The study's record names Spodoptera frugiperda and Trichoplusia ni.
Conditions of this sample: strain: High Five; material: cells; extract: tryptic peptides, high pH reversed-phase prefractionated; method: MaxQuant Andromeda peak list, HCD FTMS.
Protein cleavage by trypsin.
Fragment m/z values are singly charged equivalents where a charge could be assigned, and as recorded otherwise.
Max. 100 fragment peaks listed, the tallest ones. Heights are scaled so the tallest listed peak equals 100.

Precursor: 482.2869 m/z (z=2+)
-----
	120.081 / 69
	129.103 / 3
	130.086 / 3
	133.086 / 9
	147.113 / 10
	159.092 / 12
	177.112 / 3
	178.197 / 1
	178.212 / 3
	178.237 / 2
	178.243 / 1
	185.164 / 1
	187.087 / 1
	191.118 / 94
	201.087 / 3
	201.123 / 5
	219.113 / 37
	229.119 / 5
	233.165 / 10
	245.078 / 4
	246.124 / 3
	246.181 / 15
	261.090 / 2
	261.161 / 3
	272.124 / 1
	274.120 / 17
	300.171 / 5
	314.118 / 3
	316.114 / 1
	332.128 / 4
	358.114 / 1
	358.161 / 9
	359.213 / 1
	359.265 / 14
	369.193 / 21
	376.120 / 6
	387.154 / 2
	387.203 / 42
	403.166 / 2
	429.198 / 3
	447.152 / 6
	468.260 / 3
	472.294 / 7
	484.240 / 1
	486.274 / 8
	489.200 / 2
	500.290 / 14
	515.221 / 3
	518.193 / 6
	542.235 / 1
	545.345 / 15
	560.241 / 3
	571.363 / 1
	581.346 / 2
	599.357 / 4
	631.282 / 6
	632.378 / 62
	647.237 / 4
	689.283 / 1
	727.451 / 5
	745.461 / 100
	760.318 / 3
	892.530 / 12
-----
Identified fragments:
| m/z | ion |
|---|---|
| 147.113 | y_1 |
| 246.181 | y_2 |
| 359.265 | y_3 |
| 545.345 | y_4 |
| 632.378 | y_5 |
| 745.461 | y_6 |
| 892.530 | y_7 |
| 219.113 | b_2 |
| 129.103 | y_1-H2O |
| 130.086 | y_1-NH3 |
| 727.451 | y_6-H2O |
| 191.118 | a_2 |
| 201.123 | int(LS) |
| 233.165 | int(FL-CO) |
| 246.124 | int(SW-CO) |
| 261.161 | int(FL) |
| 274.120 | int(SW) |
| 300.171 | int(WL) |
| 369.193 | int(LSW-H2O) |
| 387.203 | int(LSW) |
| 486.274 | int(SWLV) |
| 500.290 | int(LSWL) |
| 120.081 | imm F |
| 159.092 | imm W |
Rank 1: AFLSWLVK (prob. 0.99)
Chemical formula: C49H74N10O10
Calculated mass: 962.5589 Da
Precursor mass error: +0.3 ppm
Intensity explained: 82%
Cleavages seen: 7 of 7
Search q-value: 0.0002
Stretches of unproven order: none